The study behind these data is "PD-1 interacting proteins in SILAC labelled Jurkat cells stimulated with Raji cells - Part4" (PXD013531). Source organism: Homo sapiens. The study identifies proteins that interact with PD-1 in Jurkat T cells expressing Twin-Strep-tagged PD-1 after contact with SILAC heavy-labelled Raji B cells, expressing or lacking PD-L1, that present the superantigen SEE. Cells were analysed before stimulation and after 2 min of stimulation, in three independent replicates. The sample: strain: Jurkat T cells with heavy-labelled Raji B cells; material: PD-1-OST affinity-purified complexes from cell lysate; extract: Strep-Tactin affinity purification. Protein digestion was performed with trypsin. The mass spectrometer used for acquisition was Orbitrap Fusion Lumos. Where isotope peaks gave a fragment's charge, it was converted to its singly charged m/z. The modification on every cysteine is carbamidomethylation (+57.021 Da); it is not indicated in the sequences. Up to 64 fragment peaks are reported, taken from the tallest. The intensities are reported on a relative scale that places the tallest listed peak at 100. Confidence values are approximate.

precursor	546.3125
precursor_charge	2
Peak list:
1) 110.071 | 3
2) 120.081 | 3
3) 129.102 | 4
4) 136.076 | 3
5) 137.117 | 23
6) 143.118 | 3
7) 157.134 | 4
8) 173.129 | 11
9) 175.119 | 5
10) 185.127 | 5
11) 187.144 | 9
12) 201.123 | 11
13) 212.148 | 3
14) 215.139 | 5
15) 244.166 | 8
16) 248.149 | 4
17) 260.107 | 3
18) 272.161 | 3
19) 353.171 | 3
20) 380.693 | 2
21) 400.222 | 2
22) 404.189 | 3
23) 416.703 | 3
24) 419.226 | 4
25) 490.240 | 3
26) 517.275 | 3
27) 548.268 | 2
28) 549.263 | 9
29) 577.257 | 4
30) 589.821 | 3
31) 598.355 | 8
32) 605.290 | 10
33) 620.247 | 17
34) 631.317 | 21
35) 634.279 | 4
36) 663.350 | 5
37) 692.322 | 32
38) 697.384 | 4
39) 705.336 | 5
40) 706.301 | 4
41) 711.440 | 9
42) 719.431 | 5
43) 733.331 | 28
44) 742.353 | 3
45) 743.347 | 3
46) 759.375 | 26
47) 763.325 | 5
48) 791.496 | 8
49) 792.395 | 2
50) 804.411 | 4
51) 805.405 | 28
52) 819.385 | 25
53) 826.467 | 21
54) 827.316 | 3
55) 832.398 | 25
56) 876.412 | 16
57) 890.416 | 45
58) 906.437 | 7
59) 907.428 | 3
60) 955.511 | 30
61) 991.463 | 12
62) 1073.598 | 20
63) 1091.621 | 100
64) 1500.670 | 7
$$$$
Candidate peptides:
1) K[Label:13C(6)15N(2)]EDINLSVR[Label:13C(6)15N(4)] (0.90)
Modified residues: a heavy SILAC label on K1 and a heavy SILAC label on R9 | Precursor error: +0.3 ppm | Explained intensity: 25% | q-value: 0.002 | From protein: Pachytene checkpoint protein 2 homolog (TRIP13, Q15645) | Protein positions: 35-43 | Species: Homo sapiens | Observed mass: 1090.610 Da
Marked peaks: 185.127 -> y1; 598.355 -> y5; 711.440 -> y6; 826.467 -> y7; 955.511 -> y8; 248.149 -> b2-H2O; 1091.621 -> p